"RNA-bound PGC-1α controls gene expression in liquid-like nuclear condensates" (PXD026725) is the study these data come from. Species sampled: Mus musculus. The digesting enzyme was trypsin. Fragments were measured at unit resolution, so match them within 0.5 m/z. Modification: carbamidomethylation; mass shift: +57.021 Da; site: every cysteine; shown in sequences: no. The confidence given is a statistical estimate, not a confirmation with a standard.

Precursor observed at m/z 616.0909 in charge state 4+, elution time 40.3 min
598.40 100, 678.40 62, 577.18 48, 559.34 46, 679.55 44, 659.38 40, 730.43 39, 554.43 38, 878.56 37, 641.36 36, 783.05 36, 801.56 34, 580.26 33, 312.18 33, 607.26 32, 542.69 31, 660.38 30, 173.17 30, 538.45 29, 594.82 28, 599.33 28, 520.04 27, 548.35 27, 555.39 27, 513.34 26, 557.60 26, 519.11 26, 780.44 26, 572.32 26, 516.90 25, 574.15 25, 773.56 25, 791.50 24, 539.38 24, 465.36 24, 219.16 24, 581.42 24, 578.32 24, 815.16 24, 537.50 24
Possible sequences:
1. RWGASTAATQKKPSISITTESLK, high
Calculated mass: 2460.3336 Da; Explained intensity: 36%; Backbone bonds with an ion: 9 of 22; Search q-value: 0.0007; Protein: Apoptotic chromatin condensation inducer in the nucleus (Acin1, Q9JIX8); Position in protein: 850-872; Taxon: Mus musculus; Measured neutral mass: 2460.334 Da; Residues whose order the peaks leave open: R1-T6, Q10-K11, K12-I15, T19-K23
Marked peaks:
577.18,y5
678.40,y6
791.50,y7
878.56,y8
780.44,y14(2+)
554.43,y15(3+)
659.38,b6
730.43,b7
801.56,b8
580.26,b11(2+)
641.36,b6-H2O
773.56,y7-H2O or a8
578.32,y5 13C